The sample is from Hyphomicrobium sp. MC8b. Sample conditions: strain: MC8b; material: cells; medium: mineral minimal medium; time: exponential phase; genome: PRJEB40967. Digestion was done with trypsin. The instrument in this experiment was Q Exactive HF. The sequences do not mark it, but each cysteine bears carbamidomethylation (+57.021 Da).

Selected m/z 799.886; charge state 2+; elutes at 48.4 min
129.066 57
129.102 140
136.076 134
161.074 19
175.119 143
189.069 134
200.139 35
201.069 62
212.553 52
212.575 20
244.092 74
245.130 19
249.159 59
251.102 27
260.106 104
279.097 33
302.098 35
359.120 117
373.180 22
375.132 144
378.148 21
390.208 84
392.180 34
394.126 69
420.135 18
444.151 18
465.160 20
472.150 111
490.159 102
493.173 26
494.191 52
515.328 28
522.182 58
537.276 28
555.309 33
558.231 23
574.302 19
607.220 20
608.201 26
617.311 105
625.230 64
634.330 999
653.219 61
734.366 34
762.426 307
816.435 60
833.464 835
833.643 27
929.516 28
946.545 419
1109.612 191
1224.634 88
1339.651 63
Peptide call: MGADDYIAKPFSQR
P(correct): 99%
Competing matches: none
PTMs: none; Calculated mass: 1597.7559 Da; Observed mass: 1597.757 Da; Residues whose order the peaks leave open: S12-Q13
Fragment annotation:
175.12  y1
390.21  y3
537.28  y4
634.33  y5
762.43  y6
833.46  y7
946.55  y8
1109.61  y9
555.31  y9^2+
1224.63  y10
1339.65  y11
734.37  y13^2+
189.07  b2
260.11  b3
375.13  b4
490.16  b5
653.22  b6
373.18  y3-NH3
617.31  y5-NH3
816.44  y7-NH3
929.52  y8-NH3
472.15  b5-H2O
161.07  a2
625.23  a6
129.07  internal-GA
200.14  internal-AK
244.09  internal-GAD
245.13  internal-PF
251.10  internal-DY-CO
279.10  internal-DY
302.10  internal-ADD
359.12  internal-GADD
392.18  internal-DYI
394.13  internal-DDY
465.16  internal-ADDY
136.08  imm. Y